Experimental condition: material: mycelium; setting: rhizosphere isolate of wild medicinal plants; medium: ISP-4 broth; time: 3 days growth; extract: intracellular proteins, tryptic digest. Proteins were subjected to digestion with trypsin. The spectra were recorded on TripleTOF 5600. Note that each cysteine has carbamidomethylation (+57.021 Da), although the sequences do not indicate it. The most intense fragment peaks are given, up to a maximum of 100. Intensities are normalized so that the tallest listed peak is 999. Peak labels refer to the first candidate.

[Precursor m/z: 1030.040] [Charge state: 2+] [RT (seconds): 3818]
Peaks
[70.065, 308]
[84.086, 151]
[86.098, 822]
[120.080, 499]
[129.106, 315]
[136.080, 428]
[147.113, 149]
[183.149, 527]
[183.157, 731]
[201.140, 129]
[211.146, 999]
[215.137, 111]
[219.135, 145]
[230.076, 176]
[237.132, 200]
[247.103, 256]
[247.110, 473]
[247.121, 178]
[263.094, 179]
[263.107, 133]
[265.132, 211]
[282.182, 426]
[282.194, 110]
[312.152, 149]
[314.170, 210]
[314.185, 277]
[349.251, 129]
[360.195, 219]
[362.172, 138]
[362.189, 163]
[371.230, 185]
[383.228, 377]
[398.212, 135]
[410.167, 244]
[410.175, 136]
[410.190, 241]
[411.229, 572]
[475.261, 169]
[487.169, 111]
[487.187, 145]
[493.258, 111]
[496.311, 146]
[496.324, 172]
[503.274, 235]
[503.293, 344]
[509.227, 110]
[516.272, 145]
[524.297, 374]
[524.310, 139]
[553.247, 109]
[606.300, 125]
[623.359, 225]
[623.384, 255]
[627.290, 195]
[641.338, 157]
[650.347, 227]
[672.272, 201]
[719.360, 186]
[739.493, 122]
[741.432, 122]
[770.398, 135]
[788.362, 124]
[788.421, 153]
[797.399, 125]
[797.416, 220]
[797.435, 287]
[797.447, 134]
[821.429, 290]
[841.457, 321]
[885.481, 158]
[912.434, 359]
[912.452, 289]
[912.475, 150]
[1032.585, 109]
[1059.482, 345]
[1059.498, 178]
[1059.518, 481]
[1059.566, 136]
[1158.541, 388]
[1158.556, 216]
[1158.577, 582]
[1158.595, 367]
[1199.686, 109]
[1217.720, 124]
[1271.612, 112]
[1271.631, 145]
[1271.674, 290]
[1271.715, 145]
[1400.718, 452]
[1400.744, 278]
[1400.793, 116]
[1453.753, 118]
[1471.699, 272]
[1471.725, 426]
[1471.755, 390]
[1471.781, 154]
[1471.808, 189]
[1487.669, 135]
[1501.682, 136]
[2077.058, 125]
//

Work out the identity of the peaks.
* 147.113 = y1+
* 503.274 = y4+
* 650.347 = y5+
* 797.416 = y6+
* 912.452 = y7+
* 1059.518 = y8+
* 1158.577 = y9+
* 1271.674 = y10+
* 1400.718 = y11+
* 1471.755 = y12+
* 841.457 = y14++
* 475.261 = b4+
* 788.421 = b7+
* 371.230 = y3-NH3+
* 1453.753 = y12-H2O+
* 247.110 = b2-H2O+
* 360.195 = b3-H2O+
* 770.398 = b7-H2O+
* 282.182 = PLA internal
* 314.170 = LAE internal
* 362.172 = VFD internal
* 410.175 = FDF internal
* 524.310 = PLAEI internal
* 70.065 = Imm-P
* 86.098 = Imm-L/I
* 120.080 = Imm-F

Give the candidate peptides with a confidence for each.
{"YTLPLAEIVFDFFDQLK": "99%"}

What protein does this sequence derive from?
Elongation factor 4 (lepA, A0ABN8V0N4), residues 462 to 478.